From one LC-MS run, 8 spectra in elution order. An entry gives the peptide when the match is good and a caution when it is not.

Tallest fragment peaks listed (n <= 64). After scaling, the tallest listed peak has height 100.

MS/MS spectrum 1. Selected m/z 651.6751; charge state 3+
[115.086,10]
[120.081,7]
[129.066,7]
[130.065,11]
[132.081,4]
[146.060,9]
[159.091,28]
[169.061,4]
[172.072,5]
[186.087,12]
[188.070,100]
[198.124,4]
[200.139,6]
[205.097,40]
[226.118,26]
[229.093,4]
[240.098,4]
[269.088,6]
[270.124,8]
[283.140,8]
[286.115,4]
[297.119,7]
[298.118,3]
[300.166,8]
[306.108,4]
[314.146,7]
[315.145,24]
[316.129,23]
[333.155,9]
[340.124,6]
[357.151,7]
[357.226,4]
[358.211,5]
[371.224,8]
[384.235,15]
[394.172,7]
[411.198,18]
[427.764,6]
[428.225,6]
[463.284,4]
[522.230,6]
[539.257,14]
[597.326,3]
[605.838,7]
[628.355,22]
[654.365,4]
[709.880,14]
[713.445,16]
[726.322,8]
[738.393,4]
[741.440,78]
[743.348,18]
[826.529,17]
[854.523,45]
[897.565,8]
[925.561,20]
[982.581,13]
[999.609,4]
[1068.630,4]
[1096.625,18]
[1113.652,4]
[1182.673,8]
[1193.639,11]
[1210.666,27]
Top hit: NLRPFLLAGNNPQGQQW
Match probability: 50%
Alternatives: NLRPFLIAGNNPQGQQW (50%)
Mass alone cannot separate the I and L versions.
Assignments (top candidate): 741.440 (b_6), 854.523 (b_7), 205.097 (y_1), 159.091 (imm. W), 1210.666 (b_11), 226.118 (int. PQ), 315.145 (y_2-H2O), 316.129 (y_2-NH3), 628.355 (b_5), 925.561 (b_8), 411.198 (int. PQGQ), 743.348 (y_6), 1096.625 (b_10), 826.529 (a_7), 713.445 (a_6), 384.235 (b_3), 539.257 (int. PQGQQ), 709.880 (b_13-NH3++), 982.581 (b_9), 186.087 (int. QG), 1193.639 (b_11-NH3), 333.155 (y_2), 897.565 (a_8), 1182.673 (a_11), 283.140 (int. PQG), 726.322 (y_6-NH3), 371.224 (b_6++), 357.151 (int. AGNN), 129.066 (int. AG), 314.146 (int. QGQ), 605.838 (b_11++), 120.081 (imm. F), 200.139 (a_2), 427.764 (b_7++), 358.211 (int. PFL), 172.072 (int. GN), 1068.630 (a_10), 198.124 (int. PQ-CO), 229.093 (int. NN), 463.284 (b_8++), 654.365 (b_12++), 738.393 (b_14-NH3++), 286.115 (int. GNN), 597.326 (b_11-NH3++)

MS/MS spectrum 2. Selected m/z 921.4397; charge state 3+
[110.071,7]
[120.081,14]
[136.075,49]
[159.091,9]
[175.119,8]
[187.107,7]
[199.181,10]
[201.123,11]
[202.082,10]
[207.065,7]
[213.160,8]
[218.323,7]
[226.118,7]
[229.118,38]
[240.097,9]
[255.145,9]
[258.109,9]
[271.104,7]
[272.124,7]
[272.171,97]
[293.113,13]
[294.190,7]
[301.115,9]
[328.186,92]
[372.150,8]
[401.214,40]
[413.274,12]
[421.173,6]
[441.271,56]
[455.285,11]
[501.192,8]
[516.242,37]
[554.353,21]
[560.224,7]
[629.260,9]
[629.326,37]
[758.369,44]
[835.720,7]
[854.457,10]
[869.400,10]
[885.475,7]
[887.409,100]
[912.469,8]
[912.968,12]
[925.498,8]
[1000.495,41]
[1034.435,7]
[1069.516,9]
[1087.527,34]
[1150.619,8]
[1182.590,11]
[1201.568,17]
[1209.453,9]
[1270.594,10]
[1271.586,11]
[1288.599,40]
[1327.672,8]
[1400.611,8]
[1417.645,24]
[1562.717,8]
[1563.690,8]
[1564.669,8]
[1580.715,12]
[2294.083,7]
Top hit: IDVLINN[+0.9840]AAEQYESNSIEEIDEPR
Match probability: 55%
Alternatives: IDVLIN[+0.9840]NAAEQYESNSIEEIDEPR (40%)
The site of the modification is ambiguous.
Assignments (top candidate): 887.409 (y_7), 272.171 (y_2), 328.186 (b_3), 441.271 (b_4), 136.075 (imm. Y), 758.369 (y_6), 1000.495 (y_8), 1288.599 (y_11), 401.214 (y_3), 229.118 (b_2), 629.326 (y_5), 516.242 (y_4), 1087.527 (y_9), 1417.645 (y_12), 554.353 (b_5), 1201.568 (y_10), 293.113 (int. YE), 1580.715 (y_13), 413.274 (a_4), 1182.590 (b_11), 201.123 (a_2), 869.400 (y_7-H2O), 1270.594 (y_11-H2O), 202.082 (int. SN), 854.457 (b_8), 240.097 (int. EQ-H2O), 255.145 (y_2-NH3), 301.115 (int. NN[+0.9840]A), 1069.516 (y_9-H2O), 258.109 (int. EQ), 372.150 (int. NN[+0.9840]AA), 1563.690 (y_13-NH3), 213.160 (int. VL), 1400.611 (y_12-NH3), 925.498 (b_9), 175.119 (y_1), 272.124 (int. AAE), 421.173 (int. EQY)

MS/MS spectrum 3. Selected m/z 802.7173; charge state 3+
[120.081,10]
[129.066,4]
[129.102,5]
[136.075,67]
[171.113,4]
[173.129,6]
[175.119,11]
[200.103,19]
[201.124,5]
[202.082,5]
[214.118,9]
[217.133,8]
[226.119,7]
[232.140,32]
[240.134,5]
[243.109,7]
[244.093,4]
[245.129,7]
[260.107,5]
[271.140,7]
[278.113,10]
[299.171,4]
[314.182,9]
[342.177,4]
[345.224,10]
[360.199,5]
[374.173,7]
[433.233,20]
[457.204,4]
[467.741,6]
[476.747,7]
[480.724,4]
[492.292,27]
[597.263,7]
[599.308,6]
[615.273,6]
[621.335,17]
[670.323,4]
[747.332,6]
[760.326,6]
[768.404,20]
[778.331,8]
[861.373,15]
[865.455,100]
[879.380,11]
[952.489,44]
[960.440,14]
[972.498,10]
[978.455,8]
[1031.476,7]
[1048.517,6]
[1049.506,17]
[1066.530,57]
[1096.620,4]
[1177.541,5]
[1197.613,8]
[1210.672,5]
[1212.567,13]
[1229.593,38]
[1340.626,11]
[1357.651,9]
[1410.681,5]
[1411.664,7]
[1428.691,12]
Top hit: GGVGADSAYTVAQYNSPFEFIGR
Match probability: 99%
Matched intensity: 87%
Assignments: 865.455 (y_7), 136.075 (imm. Y), 1066.530 (y_9), 952.489 (y_8), 1229.593 (y_10), 232.140 (y_2), 492.292 (y_4), 768.404 (y_6), 433.233 (y_7++), 200.103 (int. AQ), 621.335 (y_5), 861.373 (b_10-H2O), 960.440 (b_11-H2O), 1212.567 (y_10-NH3), 1428.691 (y_12), 879.380 (b_10), 175.119 (y_1), 345.224 (y_3), 278.113 (int. YN), 120.081 (imm. F), 314.182 (a_5), 214.118 (b_3), 1357.651 (y_11), 978.455 (b_11), 778.331 (b_9), 217.133 (int. PF-CO), 374.173 (int. PFE), 1031.476 (b_12-H2O), 245.129 (int. PF), 597.263 (b_8-H2O), 1411.664 (y_12-NH3), 271.140 (b_4), 476.747 (y_8++), 1048.517 (y_9-H2O), 173.129 (int. TV-CO), 467.741 (y_8-H2O++), 615.273 (b_8), 760.326 (b_9-H2O), 1177.541 (b_13), 201.124 (int. TV), 1410.681 (y_12-H2O), 202.082 (int. NS), 299.171 (int. VAQ), 670.323 (y_11-H2O++), 457.204 (b_6), 171.113 (int. VA), 342.177 (b_5), 129.066 (int. GA), 244.093 (int. GAD)

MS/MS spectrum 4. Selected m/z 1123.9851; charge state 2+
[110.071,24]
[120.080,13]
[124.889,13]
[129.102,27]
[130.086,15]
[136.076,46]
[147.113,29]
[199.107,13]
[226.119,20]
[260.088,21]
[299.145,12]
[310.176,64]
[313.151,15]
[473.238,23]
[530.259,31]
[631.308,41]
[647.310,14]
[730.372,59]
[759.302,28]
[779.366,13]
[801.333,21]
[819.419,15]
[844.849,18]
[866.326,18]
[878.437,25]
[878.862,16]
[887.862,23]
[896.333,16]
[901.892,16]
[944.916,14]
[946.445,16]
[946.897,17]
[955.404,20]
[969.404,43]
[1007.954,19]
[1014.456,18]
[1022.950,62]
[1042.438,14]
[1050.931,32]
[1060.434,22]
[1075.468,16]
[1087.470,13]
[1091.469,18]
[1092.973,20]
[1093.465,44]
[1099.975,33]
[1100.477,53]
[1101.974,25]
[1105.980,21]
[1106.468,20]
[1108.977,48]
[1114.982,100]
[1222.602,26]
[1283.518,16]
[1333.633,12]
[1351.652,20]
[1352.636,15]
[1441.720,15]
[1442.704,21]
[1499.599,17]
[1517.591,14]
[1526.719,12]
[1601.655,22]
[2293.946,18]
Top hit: SDGVSLSPDEYITDVTGYYK with a calcium ion in place of two protons (+37.947 Da) (unlocalised)
Match probability: 90%
Assignments: 1114.982 (precursor-H2O++), 310.176 (y_2), 1022.950 (y_18++), 730.372 (y_6), 136.076 (imm. Y), 631.308 (y_5), 530.259 (y_4), 147.113 (y_1), 129.102 (y_1-H2O), 1222.602 (y_10), 473.238 (y_3), 1601.655 (y_13), 260.088 (b_3), 801.333 (y_13++), 1351.652 (y_11), 1014.456 (y_18-NH3++), 844.849 (y_14++), 1499.599 (b_14-H2O), 946.445 (y_8), 896.333 (b_9), 1283.518 (b_12-H2O), 130.086 (y_1-NH3), 944.916 (y_16++), 1517.591 (b_14), 1333.633 (y_11-H2O)

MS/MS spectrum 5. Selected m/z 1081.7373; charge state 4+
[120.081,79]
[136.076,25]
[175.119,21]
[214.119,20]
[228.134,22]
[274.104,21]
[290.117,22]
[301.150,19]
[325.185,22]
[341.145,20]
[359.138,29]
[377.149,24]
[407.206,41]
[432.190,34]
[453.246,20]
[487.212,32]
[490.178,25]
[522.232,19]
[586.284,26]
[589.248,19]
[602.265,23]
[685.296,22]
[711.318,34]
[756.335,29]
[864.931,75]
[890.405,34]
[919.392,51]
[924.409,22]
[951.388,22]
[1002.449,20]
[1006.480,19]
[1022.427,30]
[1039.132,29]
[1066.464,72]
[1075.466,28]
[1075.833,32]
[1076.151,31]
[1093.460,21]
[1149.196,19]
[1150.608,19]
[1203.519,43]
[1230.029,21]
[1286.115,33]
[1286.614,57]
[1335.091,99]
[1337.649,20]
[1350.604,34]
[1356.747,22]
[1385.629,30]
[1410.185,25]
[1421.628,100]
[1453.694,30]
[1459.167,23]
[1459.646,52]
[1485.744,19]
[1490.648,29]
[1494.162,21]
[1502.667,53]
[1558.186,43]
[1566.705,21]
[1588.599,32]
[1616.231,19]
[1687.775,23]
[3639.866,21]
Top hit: MGTSMVDSAAAAVQSFTPINQIHQH[+15.9949]LC[+47.9847]AFHFYAYDMTR
Match probability: 20%
Alternatives: MGTSMVDSAAAAVQSFTPINQIH[+15.9949]QHLC[+47.9847]AFHFYAYDMTR (20%)
The site of the modification is ambiguous.
Assignments (top candidate): 1421.628 (y_11), 1335.091 (y_21++), 120.081 (imm. F), 1066.464 (y_8), 1502.667 (y_24++), 919.392 (y_7), 1558.186 (y_25-NH3++), 1203.519 (y_9), 407.206 (y_3), 890.405 (y_21+++), 1350.604 (y_10), 711.318 (y_11++), 1022.427 (b_11), 1385.629 (y_22++), 756.335 (y_6), 359.138 (b_4-H2O), 1075.466 (b_12-H2O), 490.178 (b_5-H2O), 136.076 (imm. Y), 377.149 (b_4), 602.265 (y_9++), 1459.167 (y_23++), 228.134 (int. VQ), 290.117 (b_3), 325.185 (int. PIN), 685.296 (y_5), 951.388 (b_10), 1566.705 (y_25++), 175.119 (y_1), 274.104 (int. DSA), 1494.162 (y_24-NH3++), 1230.029 (y_19++), 1093.460 (b_12), 453.246 (int. PINQ), 214.119 (int. AAA), 589.248 (b_6-H2O), 522.232 (y_4), 1616.231 (y_26++), 301.150 (int. SAAA)

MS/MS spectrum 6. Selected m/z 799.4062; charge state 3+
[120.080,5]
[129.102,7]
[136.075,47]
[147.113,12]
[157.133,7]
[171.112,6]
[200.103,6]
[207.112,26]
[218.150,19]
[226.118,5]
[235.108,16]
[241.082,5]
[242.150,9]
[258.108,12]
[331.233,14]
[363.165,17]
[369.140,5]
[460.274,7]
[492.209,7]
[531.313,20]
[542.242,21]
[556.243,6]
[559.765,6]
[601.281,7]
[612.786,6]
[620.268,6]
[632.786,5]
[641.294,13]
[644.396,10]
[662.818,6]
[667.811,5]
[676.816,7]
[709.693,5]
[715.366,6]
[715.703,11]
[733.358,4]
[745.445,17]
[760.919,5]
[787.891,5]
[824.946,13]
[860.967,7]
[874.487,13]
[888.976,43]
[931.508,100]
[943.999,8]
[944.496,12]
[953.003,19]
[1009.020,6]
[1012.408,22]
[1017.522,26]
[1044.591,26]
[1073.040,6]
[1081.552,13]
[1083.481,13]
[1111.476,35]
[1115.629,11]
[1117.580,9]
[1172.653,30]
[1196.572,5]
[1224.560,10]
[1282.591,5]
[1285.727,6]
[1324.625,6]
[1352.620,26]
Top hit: no confident match

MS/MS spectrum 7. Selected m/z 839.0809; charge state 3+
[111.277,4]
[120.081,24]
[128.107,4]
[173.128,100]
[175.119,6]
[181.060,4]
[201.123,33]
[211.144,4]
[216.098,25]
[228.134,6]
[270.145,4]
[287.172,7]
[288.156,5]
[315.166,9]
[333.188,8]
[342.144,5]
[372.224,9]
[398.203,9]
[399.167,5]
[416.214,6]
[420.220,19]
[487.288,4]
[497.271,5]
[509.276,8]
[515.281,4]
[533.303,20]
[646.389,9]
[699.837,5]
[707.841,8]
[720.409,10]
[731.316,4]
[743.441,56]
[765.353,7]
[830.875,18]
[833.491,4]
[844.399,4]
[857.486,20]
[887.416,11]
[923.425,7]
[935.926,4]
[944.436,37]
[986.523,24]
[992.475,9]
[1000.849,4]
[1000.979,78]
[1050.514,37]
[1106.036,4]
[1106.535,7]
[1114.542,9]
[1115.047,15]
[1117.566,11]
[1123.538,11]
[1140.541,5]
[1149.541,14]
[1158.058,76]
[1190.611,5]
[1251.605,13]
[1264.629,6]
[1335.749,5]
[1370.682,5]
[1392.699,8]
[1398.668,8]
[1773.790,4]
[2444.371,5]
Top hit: SISQVLNLMDQFMENPLLSASR with a sodium ion in place of a proton (+21.982 Da) (unlocalised)
Match probability: 90%
Assignments: 173.128 (a_2), 1000.979 (y_17++), 1158.058 (y_20++), 743.441 (y_7), 1050.514 (y_18++), 944.436 (y_16++), 201.123 (b_2), 216.098 (int. SQ), 120.081 (imm. F), 533.303 (y_5), 857.486 (y_8), 420.220 (y_4), 830.875 (y_14++), 1115.047 (y_19++ iso1), 1149.541 (y_20-NH3++), 1251.605 (b_11), 1117.566 (y_10), 887.416 (y_15++), 1123.538 (b_10), 315.166 (int. SQV), 372.224 (y_7++), 992.475 (y_17-NH3++), 398.203 (b_4-H2O), 1114.542 (y_19++), 646.389 (y_6), 1398.668 (b_12), 333.188 (y_3), 1392.699 (y_12), 1106.535 (y_19-NH3++ iso1), 765.353 (y_13++), 228.134 (int. QV), 175.119 (y_1), 416.214 (b_4), 1264.629 (y_11), 1370.682 (a_12), 288.156 (b_3), 497.271 (b_5-H2O), 935.926 (y_16-NH3++), 211.144 (int. PL), 1106.036 (y_19-NH3++), 515.281 (b_5), 270.145 (b_3-H2O), 487.288 (a_5)

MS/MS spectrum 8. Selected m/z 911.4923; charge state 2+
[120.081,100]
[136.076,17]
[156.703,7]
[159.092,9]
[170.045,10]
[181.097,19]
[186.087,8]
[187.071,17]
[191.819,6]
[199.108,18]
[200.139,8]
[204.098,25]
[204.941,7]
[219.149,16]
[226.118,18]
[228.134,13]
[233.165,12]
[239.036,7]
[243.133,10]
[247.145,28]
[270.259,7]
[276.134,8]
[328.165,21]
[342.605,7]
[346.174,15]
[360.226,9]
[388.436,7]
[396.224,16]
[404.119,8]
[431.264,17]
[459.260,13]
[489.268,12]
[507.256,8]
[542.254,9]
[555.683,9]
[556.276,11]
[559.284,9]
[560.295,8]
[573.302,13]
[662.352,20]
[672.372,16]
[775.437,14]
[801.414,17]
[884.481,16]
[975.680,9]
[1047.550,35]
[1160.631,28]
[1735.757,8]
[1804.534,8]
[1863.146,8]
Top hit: FVIEPQGLYLPTFLNA
Match probability: 90%
Matched intensity: 72%
Assignments: 120.081 (imm. F), 1047.550 (b_9), 1160.631 (b_10), 247.145 (b_2), 204.098 (y_2), 328.165 (int. PTF-H2O), 662.352 (y_6), 181.097 (int. PT-H2O), 226.118 (int. PQ), 199.108 (int. PT), 187.071 (y_2-NH3), 136.076 (imm. Y), 219.149 (a_2), 884.481 (b_8), 672.372 (int. PQGLYL), 396.224 (int. PQGL), 346.174 (int. PTF), 775.437 (y_7), 573.302 (int. PTFLN), 459.260 (int. LPTF), 228.134 (int. LN), 489.268 (b_4), 243.133 (int. IE), 360.226 (b_3), 559.284 (int. PQGLY), 200.139 (int. LN-CO), 186.087 (y_2-H2O)

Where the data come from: The sample: organism: Brassica napus; material: rapeseed protein isolate; extract: alkaline extraction, acid precipitation, soluble at pH 7.2, ultrafiltration 3 kDa. The digesting enzyme was trypsin. Tandem mass spectra were obtained on Orbitrap Exploris 480 by means of HCD fragmentation.